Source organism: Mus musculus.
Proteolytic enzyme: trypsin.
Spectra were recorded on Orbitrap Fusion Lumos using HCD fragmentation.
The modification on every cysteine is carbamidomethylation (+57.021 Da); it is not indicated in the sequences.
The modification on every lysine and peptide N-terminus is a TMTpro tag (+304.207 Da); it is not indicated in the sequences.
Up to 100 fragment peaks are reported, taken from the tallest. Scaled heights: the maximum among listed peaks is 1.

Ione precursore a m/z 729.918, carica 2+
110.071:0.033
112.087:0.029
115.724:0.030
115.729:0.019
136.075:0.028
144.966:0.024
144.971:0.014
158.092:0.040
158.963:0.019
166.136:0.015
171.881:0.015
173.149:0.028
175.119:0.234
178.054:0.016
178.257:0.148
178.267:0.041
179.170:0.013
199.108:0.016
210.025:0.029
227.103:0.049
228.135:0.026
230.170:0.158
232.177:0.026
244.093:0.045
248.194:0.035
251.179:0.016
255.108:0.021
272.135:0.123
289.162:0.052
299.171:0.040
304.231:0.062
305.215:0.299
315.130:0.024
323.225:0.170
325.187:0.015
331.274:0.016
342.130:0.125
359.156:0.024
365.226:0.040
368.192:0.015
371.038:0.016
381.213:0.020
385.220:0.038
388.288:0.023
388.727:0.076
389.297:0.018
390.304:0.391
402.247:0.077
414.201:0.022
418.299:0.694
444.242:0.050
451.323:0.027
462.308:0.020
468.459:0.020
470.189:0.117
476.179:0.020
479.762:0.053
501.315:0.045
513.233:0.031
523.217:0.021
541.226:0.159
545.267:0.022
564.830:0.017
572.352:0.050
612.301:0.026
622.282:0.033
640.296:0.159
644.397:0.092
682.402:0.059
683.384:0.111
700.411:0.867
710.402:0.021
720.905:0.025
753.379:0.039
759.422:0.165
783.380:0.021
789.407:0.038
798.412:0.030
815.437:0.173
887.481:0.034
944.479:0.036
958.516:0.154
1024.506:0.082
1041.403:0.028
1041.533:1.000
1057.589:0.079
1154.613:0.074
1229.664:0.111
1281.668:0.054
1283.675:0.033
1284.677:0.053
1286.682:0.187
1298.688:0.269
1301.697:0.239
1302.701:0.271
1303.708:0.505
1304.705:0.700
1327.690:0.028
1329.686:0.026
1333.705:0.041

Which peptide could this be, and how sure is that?
LPEDQAVINR
Match confidence: 99%

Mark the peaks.
112.09 Imm-R-NH3, 158.09 y1-NH3, 175.12 y1, 199.11 PE-CO internal, 227.10 PE internal, 228.14 IN internal, 244.09 DQ internal, 272.14 y2-NH3, 289.16 y2, 299.17 QAV internal, 305.22 whole tag, 315.13 DQA internal, 342.13 PED internal, 385.22 y3-NH3, 390.30 a1, 402.25 y3, 414.20 DQAV internal, 418.30 b1, 470.19 PEDQ internal, 501.32 y4, 541.23 PEDQA internal, 572.35 y5, 640.30 PEDQAV internal, 644.40 b3, 683.38 y6-NH3, 700.41 y6, 720.91 prec-H2O^2, 759.42 b4, 798.41 y7-NH3, 815.44 y7, 887.48 b5, 944.48 y8, 958.52 b6, 1024.51 y9-NH3, 1041.53 y9, 1057.59 b7

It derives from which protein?
Dihydroorotate dehydrogenase (quinone), mitochondrial (Dhodh, O35435), residues 136 to 145.

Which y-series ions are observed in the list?
y1, y2, y3, y4, y5, y6, y7, y8 and y9.

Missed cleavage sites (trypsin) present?
It has none.

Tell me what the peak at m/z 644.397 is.
Identity of m/z 644.397: b3 - the first 3 residues (LPE), charge 1+.